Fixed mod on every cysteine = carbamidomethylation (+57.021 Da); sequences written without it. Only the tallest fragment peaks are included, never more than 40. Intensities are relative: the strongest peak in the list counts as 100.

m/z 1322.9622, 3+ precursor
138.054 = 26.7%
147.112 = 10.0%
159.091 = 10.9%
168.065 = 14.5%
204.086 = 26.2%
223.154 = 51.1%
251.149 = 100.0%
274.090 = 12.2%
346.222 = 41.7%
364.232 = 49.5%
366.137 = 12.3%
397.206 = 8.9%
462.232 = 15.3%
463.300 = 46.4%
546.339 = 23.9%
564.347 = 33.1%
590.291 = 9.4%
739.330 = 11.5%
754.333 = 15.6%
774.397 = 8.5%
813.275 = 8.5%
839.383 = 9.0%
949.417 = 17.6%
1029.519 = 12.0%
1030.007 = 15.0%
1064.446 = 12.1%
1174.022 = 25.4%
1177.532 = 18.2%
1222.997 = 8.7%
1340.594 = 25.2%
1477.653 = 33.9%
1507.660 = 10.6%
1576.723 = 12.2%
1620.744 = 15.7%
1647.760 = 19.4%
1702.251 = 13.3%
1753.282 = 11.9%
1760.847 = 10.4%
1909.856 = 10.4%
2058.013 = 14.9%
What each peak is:
251.149  b(2)
223.154  a(2)
364.232  b(3)
463.300  b(4)
346.222  b(3)-H2O
1477.653  y(11)
564.347  b(5)
1340.594  y(10)
546.339  b(5)-H2O
1647.760  y(13)
1177.532  y(9)
949.417  y(7)
1620.744  b(15)
754.333  b(14)++
462.232  y(3)
2058.013  y(17)
1702.251  y(30)++
1576.723  y(12)
1064.446  y(8)
739.330  y(11)++
159.091  imm. W
1507.660  b(14)
1909.856  b(18)
1760.847  y(14)
147.112  y(1)
590.291  y(4)
839.383  b(16)++
Suggested sequence: HLIVTPSGCGEQN(-17.03)MIGMTPTVIAVHYLDETEQWEK
Confidence: uncertain
Competing matches: HLIVTPSGCGEQ(-17.03)NMIGMTPTVIAVHYLDETEQWEK [outside chance]
Same sequence; the site is what is uncertain.

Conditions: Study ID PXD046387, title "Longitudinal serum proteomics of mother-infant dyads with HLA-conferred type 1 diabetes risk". Taxonomy: Homo sapiens. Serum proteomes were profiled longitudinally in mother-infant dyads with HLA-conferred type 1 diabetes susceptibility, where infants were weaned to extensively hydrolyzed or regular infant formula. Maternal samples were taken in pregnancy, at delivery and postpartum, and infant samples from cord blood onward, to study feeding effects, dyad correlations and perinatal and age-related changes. The sample: material: serum; clinical group: HLA-conferred type 1 diabetes risk; time: time of delivery. Protein digestion was performed with trypsin. MS instrument: Q Exactive HF | fragmentation: HCD.